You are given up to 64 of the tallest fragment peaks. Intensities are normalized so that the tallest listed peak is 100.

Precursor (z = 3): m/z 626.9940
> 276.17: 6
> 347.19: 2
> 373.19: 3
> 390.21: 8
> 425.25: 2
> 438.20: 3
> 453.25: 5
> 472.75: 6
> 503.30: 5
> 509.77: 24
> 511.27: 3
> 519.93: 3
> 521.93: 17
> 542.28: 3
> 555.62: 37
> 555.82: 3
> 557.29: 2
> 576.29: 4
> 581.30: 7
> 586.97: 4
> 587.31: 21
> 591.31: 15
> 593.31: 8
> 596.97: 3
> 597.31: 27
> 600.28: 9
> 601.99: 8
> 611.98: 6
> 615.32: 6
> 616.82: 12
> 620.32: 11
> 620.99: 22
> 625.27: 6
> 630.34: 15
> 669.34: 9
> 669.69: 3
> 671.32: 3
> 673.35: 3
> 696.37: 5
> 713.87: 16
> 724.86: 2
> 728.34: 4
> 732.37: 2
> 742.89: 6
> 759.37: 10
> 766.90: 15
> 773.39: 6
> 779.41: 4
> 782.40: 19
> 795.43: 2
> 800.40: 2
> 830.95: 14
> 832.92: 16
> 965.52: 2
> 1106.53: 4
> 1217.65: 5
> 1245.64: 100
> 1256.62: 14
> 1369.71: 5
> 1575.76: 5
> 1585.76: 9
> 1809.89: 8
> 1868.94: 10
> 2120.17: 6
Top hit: TLTHGSVVSTRTYEKEA
Match confidence: 99%
Competing matches: none
Modifications: none
Theoretical neutral mass: 1877.9483 Da
Matched intensity: 35%
Backbone bonds with an ion: 10 of 16
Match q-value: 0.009
Labelled peaks:
> 276.17: 6 [n/a]
> 347.19: 2 [y3]
> 373.19: 3 [n/a]
> 390.21: 8 [n/a]
> 425.25: 2 [a4]
> 438.20: 3 [n/a]
> 453.25: 5 [b4]
> 472.75: 6 [n/a]
> 503.30: 5 [n/a]
> 509.77: 24 [n/a]
> 511.27: 3 [n/a]
> 519.93: 3 [n/a]
> 521.93: 17 [y14 3+]
> 542.28: 3 [n/a]
> 555.62: 37 [y15 3+]
> 555.82: 3 [n/a]
> 557.29: 2 [n/a]
> 576.29: 4 [n/a]
> 581.30: 7 [n/a]
> 586.97: 4 [n/a]
> 587.31: 21 [n/a]
> 591.31: 15 [n/a]
> 593.31: 8 [y16 3+]
> 596.97: 3 [n/a]
> 597.31: 27 [b6]
> 600.28: 9 [n/a]
> 601.99: 8 [n/a]
> 611.98: 6 [n/a]
> 615.32: 6 [n/a]
> 616.82: 12 [n/a]
> 620.32: 11 [n/a]
> 620.99: 22 [precursor-H2O 3+]
> 625.27: 6 [n/a]
> 630.34: 15 [n/a]
> 669.34: 9 [n/a]
> 669.69: 3 [n/a]
> 671.32: 3 [n/a]
> 673.35: 3 [n/a]
> 696.37: 5 [b7]
> 713.87: 16 [y13 2+]
> 724.86: 2 [n/a]
> 728.34: 4 [n/a]
> 732.37: 2 [n/a]
> 742.89: 6 [n/a]
> 759.37: 10 [n/a]
> 766.90: 15 [b14 2+]
> 773.39: 6 [y14-H2O 2+]
> 779.41: 4 [n/a]
> 782.40: 19 [y14 2+]
> 795.43: 2 [b8]
> 800.40: 2 [n/a]
> 830.95: 14 [b15 2+]
> 832.92: 16 [y15 2+]
> 965.52: 2 [b10-H2O]
> 1106.53: 4 [n/a]
> 1217.65: 5 [n/a]
> 1245.64: 100 [n/a]
> 1256.62: 14 [n/a]
> 1369.71: 5 [y12]
> 1575.76: 5 [n/a]
> 1585.76: 9 [n/a]
> 1809.89: 8 [n/a]
> 1868.94: 10 [n/a]
> 2120.17: 6 [n/a]

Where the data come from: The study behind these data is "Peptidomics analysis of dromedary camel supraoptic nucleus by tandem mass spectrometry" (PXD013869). Taxonomy: Camelus dromedarius. Sample conditions: run type: fraction series; material: supraoptic nucleus; setting: summer; extract: aqueous 2,5-dihydroxybenzoic acid extract, C18 HPLC fraction. Sample preparation did not include digestion with a protease. The instrument was impact HD.